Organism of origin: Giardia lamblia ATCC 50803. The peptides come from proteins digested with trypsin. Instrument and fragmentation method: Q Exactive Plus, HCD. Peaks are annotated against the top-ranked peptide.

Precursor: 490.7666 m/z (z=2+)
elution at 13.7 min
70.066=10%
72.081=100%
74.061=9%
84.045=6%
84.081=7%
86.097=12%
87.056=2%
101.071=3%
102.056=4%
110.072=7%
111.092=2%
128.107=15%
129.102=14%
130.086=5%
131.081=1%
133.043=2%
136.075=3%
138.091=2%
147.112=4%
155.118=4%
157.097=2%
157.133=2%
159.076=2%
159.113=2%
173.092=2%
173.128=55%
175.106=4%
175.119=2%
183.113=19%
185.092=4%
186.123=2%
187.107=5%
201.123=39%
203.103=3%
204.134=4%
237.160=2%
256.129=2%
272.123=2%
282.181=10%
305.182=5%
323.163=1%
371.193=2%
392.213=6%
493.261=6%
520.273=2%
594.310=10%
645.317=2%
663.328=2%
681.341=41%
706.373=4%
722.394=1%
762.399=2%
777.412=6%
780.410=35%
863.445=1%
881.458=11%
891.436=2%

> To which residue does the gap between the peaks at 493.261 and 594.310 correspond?
The peaks are 101.049 apart, matching threonine (T) with residue mass 101.048.

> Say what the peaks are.
72.081 = Imm-V, 74.061 = Imm-T, 84.081 = Imm-K-NH3, 129.102 = y1-H2O, 130.086 = y1-NH3, 131.081 = TG-CO internal, 147.112 = y1, 159.076 = TG internal, 173.128 = a2, 175.106 = TT-CO internal, 183.113 = b2-H2O, 185.092 = TT-H2O internal, 186.123 = y2-H2O, 187.107 = y2-NH3, 201.123 = b2, 203.103 = TT internal, 204.134 = y2, 282.181 = b3-H2O, 305.182 = y3, 392.213 = y4, 493.261 = y5, 594.310 = y6, 663.328 = y7-H2O, 681.341 = y7, 762.399 = y8-H2O, 780.410 = y8, 863.445 = y9-H2O, 881.458 = y9

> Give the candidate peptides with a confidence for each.
VTVSTTSTGK
Match confidence: 99%

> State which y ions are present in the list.
y1, y2, y3, y4, y5, y6, y7, y8 and y9.

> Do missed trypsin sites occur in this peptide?
There are none.

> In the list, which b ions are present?
b2.